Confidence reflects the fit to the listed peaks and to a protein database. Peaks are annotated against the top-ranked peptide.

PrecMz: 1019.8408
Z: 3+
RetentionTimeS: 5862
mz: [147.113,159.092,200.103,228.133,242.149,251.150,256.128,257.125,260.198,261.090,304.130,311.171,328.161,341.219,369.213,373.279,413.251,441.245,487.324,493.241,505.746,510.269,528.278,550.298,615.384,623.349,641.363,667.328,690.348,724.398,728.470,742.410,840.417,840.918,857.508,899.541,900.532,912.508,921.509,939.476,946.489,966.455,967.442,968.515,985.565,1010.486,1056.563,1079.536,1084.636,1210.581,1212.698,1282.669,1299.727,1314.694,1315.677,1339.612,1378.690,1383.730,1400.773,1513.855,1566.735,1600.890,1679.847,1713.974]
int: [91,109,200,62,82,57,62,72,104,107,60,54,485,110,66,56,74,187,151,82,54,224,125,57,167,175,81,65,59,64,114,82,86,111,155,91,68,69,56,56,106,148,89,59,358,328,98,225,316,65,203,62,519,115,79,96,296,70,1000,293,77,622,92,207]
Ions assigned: 147.113: y1 | 667.328: y5 | 1010.486: y8 | 505.746: y8++ | 1378.690: y12 | 251.150: b2 | 550.298: b5 | 966.455: b9 | 1079.536: b10 | 1210.581: b11 | 1339.612: b12 | 1566.735: b14 | 1679.847: b15 | 840.417: b15++ | 939.476: b17++ | 946.489: y8-CH4SO | 1314.694: y12-CH4SO | 840.918: b15++ M+1
Best hit: HLEGLSEEAIMELNLPTGIPM(ox)VYELDK [probable]
Modified residues: oxidation on M21 | Formula: C135H217N31O45S2 | Calculated mass: 3056.5086 Da | Precursor error: -2.6 ppm | Intensity explained: 22% | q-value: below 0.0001 | Protein match: Phosphoglycerate mutase 1 (PGAM1, Q3SZ62) | Protein positions: 196-222 | Order not shown by the fragments: H1-L2, E3-L5, S6-A9, L13-N14, P16-T17, G18-I19, P20-V22, Y23-D26

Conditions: Sample species: Bos taurus. Recorded for this sample: material: anterior pituitary; time: 21 weeks of age. Protein digestion was performed with trypsin. Spectra were acquired by HCD fragmentation; the instrument was Q Exactive HF.